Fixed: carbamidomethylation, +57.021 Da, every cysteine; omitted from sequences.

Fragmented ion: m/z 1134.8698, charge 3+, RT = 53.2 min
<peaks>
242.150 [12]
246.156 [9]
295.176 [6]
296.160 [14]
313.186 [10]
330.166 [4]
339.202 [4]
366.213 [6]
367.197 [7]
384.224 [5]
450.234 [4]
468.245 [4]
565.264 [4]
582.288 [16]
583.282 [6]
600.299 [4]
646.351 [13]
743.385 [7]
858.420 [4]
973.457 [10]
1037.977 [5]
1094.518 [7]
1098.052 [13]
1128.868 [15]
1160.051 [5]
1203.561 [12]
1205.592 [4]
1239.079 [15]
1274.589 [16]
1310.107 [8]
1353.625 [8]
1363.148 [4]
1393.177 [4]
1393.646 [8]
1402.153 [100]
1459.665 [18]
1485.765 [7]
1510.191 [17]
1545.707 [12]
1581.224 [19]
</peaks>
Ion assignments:
246.16	y2 +AR
646.35	y6
1485.77	y14
743.39	y14²⁺
973.46	y19²⁺
1037.98	y20²⁺ +E
1094.52	y21²⁺ +L
1203.56	y23²⁺ +SM
1239.08	y24²⁺ +A
1274.59	y25²⁺ +A
1310.11	y26²⁺ +A
1353.63	y27²⁺ +S
1402.15	y28²⁺ +P
1459.67	y29²⁺ +D
1510.19	y30²⁺ +T
1545.71	y31²⁺ +A
1581.22	y32²⁺ +A
242.15	b2 +QI
313.19	b3 +A
384.22	b4 +A
600.30	b6 +TD
1393.65	y28-NH3²⁺
295.18	b3-H2O
296.16	b3-NH3
366.21	b4-H2O
367.20	b4-NH3
468.25	b5-NH3
582.29	b6-H2O
1128.87	precursor-H2O³⁺
330.17	internal-VTE
Proposed sequence: QIAATDPSAAASMLEACGGDAERLTGPDVTEAAR - 99%
Modifications: only the fixed ones | Formula: C138H228N42O54S2 | Mass error: +1.4 ppm | Intensity explained: 89% | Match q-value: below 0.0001

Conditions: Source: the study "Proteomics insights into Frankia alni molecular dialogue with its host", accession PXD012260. Sample origin: Frankia alni ACN14a. Recorded for this sample: strain: ACN14a. The sample was digested using trypsin. MS/MS acquired on Q Exactive.